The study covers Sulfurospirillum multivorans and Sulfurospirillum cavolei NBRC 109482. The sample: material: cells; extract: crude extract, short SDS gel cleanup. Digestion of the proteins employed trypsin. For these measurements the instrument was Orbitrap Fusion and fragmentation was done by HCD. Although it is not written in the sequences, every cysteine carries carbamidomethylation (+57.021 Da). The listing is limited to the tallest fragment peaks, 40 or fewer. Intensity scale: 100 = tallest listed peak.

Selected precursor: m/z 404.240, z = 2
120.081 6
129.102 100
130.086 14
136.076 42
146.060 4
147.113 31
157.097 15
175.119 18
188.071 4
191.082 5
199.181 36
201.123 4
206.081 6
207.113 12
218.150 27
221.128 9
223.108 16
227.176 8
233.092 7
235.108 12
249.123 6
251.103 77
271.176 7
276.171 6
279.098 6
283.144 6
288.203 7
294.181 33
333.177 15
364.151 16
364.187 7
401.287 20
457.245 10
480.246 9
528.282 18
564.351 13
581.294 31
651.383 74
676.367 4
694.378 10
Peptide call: GVSYLLR
Chance of being right: 99%
Formula: C37H62N10O10 | Monoisotopic mass: 806.4650 Da | Backbone bonds with an ion: 5 of 6 | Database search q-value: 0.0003 | Species: Sulfurospirillum multivorans | Observed mass: 806.465 Da | Residues the ladder does not order: G1-V2
Explained peaks:
mz,ion
129.102,a2
136.076,immonium Y
157.097,b2
175.119,y1
271.176,y2-NH3
288.203,y2
364.187,internal SYL
401.287,y3
564.351,y4
651.383,y5